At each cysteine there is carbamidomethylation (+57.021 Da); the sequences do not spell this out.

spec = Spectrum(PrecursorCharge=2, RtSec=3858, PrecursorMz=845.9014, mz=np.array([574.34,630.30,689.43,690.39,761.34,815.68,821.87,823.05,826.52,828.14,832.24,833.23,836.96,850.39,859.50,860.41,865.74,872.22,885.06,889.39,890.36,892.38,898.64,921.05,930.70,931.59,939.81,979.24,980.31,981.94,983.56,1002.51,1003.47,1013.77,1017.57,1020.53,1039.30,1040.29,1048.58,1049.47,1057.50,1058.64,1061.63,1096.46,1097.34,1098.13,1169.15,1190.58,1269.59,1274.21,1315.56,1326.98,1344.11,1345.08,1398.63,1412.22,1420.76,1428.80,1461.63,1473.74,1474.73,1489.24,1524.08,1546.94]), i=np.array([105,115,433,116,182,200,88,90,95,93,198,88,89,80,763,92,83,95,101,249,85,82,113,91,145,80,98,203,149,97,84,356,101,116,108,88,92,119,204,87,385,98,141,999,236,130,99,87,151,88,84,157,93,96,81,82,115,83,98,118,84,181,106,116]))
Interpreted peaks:
859.50 y8
689.43 y6
1002.51 b9
889.39 b8
761.34 b6
1061.63 y10
1473.74 b13
690.39 y6+i
630.30 b5
1420.76 y13
574.34 y5
1003.47 b9+i
860.41 y8+i
836.96 precursor-H2O(2+)
1190.58 y11
890.36 b8+i
1474.73 b13+i
Likeliest peptide: (+43.01)-NLTEEMAGLDENIAK (prob. 85%)
Mods: carbamylation on the N-terminus; Calculated mass: 1689.7880 Da; Bonds covered: 9 of 14; Stretches of unproven order: N1-L2, T3-E4, E11-I13, A14-K15

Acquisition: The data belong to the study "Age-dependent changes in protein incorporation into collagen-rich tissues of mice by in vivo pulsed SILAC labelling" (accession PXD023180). Biological source: Mus musculus. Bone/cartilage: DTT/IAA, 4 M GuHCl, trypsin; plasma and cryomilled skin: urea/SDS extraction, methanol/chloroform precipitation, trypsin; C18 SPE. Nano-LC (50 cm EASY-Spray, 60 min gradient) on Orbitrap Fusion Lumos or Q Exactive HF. Digest: trypsin. Fragmentation technique: CID. The fragment scans are low resolution (about ±0.5 m/z).